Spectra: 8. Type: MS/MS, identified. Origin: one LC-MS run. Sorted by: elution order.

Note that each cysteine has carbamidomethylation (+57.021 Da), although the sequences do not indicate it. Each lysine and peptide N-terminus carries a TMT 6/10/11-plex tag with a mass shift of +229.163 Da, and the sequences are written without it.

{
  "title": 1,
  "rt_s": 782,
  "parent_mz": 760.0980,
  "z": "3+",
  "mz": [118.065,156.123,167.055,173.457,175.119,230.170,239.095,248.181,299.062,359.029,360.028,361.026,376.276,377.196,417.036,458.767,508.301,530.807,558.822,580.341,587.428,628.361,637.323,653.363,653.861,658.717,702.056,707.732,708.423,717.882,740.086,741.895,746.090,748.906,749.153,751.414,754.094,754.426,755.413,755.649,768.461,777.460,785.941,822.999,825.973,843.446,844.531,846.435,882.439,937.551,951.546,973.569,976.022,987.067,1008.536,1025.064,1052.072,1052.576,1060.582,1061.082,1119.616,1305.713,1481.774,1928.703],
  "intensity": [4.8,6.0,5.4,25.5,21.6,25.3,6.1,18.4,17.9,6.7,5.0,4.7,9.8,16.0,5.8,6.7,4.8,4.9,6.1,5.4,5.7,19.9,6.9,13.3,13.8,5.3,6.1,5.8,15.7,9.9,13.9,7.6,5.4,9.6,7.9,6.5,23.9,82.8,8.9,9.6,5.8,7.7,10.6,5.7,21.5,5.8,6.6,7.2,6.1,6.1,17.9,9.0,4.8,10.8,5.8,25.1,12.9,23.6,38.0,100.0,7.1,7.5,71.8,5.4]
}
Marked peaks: 175.119 y1 +R; 377.196 y3 +AM; 1119.616 y7; 1305.713 y9 +SV; 653.363 y9++; 717.882 y10++ +E; 846.435 y12++ +QE; 587.428 b1 +K; 844.531 b3 +QE; 973.569 b4 +E; 530.807 b5++ +S; 580.341 b6++ +V; 822.999 b8++ +QK; 951.546 b10++ +QE; 987.067 b11++ +A; 754.094 precursor-H2O+++; 754.426 precursor-NH3+++; 230.170 intact tag; 653.861 y9++ M+1
Candidates, best first:
  KQEESVQKQEAMR | 0.99

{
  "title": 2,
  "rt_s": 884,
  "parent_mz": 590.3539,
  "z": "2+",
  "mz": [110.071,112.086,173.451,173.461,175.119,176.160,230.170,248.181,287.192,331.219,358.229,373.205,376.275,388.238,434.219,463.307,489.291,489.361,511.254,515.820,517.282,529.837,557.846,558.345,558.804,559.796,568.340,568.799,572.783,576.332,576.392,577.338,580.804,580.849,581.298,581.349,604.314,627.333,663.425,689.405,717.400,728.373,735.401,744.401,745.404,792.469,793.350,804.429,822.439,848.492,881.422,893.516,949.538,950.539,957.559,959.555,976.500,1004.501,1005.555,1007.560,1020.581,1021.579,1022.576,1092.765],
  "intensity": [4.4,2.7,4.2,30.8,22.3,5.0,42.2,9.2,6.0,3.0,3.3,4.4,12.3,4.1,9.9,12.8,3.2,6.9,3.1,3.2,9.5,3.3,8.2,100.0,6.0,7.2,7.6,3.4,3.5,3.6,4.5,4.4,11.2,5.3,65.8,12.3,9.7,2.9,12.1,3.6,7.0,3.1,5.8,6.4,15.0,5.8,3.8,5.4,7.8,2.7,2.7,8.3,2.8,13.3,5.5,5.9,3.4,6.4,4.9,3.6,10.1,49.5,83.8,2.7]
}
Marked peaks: 376.275 y1 +K; 463.307 y2 +S; 576.392 y3 +I; 663.425 y4 +S; 792.469 y5 +E; 893.516 y6 +T; 287.192 b1 +G; 388.238 b2 +T; 517.282 b3 +E; 604.314 b4 +S; 717.400 b5 +I; 804.429 b6 +S; 489.291 a3; 689.405 a5; 581.349 precursor-H2O++; 230.170 intact tag
Candidates, best first:
  GTESISK | 0.99

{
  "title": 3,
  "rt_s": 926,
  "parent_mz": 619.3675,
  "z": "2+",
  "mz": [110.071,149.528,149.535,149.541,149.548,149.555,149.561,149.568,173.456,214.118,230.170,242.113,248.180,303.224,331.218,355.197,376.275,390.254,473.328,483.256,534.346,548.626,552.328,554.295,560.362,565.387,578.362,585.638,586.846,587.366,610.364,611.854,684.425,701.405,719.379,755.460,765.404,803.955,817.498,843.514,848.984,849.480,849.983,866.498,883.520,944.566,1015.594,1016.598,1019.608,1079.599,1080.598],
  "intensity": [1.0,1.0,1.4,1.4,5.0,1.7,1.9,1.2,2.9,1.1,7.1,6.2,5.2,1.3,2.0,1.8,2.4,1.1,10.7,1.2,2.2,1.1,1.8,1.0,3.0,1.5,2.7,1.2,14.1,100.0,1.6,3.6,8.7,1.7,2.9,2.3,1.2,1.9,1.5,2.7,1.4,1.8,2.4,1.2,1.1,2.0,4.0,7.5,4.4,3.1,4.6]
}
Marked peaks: 376.275 y1 +K; 473.328 y2 +P; 560.362 y3 +S; 331.218 b1 +T; 765.404 b5; 843.514 y6-CH4SO; 701.405 b5-CH4SO; 303.224 a1; 390.254 a2; 587.366 precursor-CH4SO++; 610.364 precursor-H2O++; 230.170 intact tag
Candidates, best first:
  TSM(+15.99)LSPK | 0.90

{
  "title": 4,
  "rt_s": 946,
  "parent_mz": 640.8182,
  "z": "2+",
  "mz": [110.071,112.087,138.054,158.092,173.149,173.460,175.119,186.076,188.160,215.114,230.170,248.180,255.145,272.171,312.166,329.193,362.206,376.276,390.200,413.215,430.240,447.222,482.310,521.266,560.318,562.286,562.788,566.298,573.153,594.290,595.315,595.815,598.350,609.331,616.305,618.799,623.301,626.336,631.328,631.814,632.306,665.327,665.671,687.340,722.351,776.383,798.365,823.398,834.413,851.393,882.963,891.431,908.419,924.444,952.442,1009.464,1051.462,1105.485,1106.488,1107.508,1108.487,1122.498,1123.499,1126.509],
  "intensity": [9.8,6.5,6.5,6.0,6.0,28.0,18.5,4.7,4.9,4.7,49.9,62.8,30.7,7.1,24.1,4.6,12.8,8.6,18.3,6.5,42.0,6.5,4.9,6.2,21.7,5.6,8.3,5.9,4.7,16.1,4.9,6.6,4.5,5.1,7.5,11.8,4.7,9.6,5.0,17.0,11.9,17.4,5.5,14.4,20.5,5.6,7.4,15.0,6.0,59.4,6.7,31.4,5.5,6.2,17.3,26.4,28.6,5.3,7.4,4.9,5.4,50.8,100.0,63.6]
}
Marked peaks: 175.119 y1 +R; 272.171 y2 +P; 329.193 y3 +G; 430.240 y4 +T; 616.305 y6 +GE; 687.340 y7 +A; 834.413 y8 +F; 891.431 y9 +G; 390.200 b1 +C; 447.222 b2 +G; 594.290 b3 +F; 665.327 b4 +A; 722.351 b5 +G; 851.393 b6 +E; 952.442 b7 +T; 1009.464 b8 +G; 158.092 y1-NH3; 255.145 y2-NH3; 312.166 y3-NH3; 413.215 y4-NH3; 362.206 a1; 566.298 a3; 823.398 a6; 924.444 a7; 631.814 precursor-H2O++; 632.306 precursor-NH3++; 112.087 R-NH3 immonium; 230.170 intact tag
Candidates, best first:
  CGFAGETGPR | 0.99

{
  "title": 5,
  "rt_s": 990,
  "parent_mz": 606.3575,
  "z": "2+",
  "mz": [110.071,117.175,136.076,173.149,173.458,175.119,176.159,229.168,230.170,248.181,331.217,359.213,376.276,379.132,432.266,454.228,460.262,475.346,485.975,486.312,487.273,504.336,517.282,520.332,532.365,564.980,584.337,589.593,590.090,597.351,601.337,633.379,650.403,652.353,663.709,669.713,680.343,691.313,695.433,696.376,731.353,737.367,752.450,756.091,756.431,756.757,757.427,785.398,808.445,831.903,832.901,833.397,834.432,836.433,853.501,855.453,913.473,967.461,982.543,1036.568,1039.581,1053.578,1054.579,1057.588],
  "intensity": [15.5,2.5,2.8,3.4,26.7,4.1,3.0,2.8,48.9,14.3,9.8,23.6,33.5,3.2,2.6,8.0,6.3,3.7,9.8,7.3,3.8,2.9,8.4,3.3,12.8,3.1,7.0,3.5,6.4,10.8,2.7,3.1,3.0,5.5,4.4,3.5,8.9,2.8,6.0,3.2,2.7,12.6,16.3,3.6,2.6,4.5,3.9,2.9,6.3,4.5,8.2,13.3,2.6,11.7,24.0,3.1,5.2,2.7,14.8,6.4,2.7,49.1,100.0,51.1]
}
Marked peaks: 376.276 y1 +K; 475.346 y2 +V; 532.365 y3 +G; 695.433 y4 +Y; 752.450 y5 +G; 853.501 y6 +T; 359.213 b1 +E; 460.262 b2 +T; 517.282 b3 +G; 680.343 b4 +Y; 737.367 b5 +G; 836.433 b6 +V; 331.217 a1; 432.266 a2; 652.353 a4; 808.445 a6; 597.351 precursor-H2O++; 136.076 Y immonium; 230.170 intact tag
Candidates, best first:
  ETGYGVK | 0.99

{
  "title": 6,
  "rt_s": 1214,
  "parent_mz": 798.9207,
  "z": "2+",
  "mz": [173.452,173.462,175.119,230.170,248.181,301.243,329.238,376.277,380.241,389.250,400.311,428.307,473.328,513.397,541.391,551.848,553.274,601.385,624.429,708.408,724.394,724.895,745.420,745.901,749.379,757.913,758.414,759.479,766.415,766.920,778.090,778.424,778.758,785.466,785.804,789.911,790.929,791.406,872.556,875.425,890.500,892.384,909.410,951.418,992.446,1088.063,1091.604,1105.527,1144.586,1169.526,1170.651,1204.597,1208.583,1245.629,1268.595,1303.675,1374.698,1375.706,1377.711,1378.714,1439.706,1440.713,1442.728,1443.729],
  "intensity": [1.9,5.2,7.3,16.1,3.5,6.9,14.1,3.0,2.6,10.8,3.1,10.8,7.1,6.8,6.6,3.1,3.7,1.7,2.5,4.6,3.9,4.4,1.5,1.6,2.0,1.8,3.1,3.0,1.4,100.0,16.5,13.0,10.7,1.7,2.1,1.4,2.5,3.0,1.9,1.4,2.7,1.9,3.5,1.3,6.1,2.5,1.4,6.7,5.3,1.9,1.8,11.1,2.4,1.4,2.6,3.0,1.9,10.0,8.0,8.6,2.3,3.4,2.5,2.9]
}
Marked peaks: 175.119 y1 +R; 389.250 y3 +TI; 749.379 y7; 909.410 y8 +C; 1169.526 y10 +IM(+15.99); 1268.595 y11 +V; 329.238 b1 +V; 428.307 b2 +V; 541.391 b3 +I; 1208.583 b9; 892.384 y8-NH3; 992.446 y9-CH4SO; 1105.527 y10-CH4SO; 1204.597 y11-CH4SO; 624.429 b4-CH4SO; 1144.586 b9-CH4SO; 1245.629 b10-CH4SO; 301.243 a1; 400.311 a2; 513.397 a3; 766.920 precursor-CH4SO++; 789.911 precursor-H2O++; 230.170 intact tag
Candidates, best first:
  VVIM(+15.99)CASSDTIR | 0.99

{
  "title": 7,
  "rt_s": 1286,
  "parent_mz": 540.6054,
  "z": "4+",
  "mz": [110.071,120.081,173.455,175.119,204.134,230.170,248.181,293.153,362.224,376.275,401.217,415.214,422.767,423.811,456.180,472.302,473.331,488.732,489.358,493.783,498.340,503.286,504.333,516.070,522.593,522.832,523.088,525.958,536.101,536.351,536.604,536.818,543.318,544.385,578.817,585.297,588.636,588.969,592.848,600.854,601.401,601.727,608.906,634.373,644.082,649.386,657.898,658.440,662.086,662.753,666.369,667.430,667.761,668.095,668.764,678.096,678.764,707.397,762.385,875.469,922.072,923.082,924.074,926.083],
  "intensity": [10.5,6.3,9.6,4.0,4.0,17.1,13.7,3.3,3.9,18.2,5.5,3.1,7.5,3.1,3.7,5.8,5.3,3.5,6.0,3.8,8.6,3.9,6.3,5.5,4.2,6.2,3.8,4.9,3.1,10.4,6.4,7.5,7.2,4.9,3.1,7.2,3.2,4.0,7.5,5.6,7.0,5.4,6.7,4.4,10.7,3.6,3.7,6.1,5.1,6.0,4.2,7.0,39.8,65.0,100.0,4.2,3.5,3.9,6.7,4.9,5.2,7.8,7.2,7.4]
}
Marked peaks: 376.275 y1 +K; 423.811 y3++ +IK; 544.385 y5++ +QL; 608.906 y6++ +E; 658.440 y7++ +V; 601.401 y9+++ +KE; 422.767 b3++ +QKE; 472.302 b4++ +V; 536.818 b5++ +E; 600.854 b6++ +Q; 536.101 precursor-H2O++++; 536.351 precursor-NH3++++; 230.170 intact tag; 536.604 precursor-NH3++++ M+1
Candidates, best first:
  QKEVEQLIKK | 0.90

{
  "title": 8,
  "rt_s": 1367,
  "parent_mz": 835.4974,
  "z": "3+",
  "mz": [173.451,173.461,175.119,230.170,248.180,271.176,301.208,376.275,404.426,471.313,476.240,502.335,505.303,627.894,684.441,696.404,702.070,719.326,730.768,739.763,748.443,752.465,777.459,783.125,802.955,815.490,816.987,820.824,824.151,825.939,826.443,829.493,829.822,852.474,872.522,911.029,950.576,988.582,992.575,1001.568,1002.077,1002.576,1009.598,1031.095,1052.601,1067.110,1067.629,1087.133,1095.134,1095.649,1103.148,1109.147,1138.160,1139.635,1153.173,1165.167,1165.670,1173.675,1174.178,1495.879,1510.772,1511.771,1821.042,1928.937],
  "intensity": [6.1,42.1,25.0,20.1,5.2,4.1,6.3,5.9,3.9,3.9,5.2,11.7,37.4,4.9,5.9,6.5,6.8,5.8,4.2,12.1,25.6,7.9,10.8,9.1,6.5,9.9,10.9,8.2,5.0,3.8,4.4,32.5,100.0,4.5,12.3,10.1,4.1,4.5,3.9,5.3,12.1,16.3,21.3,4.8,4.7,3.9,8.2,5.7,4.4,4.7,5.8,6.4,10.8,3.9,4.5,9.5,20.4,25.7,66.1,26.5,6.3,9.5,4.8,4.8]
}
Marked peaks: 175.119 y1 +R; 502.335 y4 +TLL; 872.522 y8; 1001.568 y9 +E; 1495.879 y11 +KH; 748.443 y11++; 1821.042 y14 +PLD; 911.029 y14++; 301.208 b1 +A; 471.313 b3 +AV; 684.441 b5 +GR; 1009.598 b8 +PLD; 505.303 b8++; 752.465 b10++ +KH; 816.987 b11++ +E; 1002.077 b15++; 1052.601 b16++ +T; 1109.147 b17++ +L; 271.176 y2-NH3; 992.575 b8-NH3; 829.493 precursor-H2O+++; 829.822 precursor-NH3+++; 230.170 intact tag; 1002.576 b15++ M+1
Candidates, best first:
  AAVGRPLDKHEGALETLLR | 0.99

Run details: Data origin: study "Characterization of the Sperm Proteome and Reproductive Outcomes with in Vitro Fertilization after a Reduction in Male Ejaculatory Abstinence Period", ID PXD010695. organism=Homo sapiens. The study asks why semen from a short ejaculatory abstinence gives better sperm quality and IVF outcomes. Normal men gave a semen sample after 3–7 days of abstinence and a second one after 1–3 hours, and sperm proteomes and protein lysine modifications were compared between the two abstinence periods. Digestion was done with trypsin. Instrument: Orbitrap Fusion (fragmentation by HCD).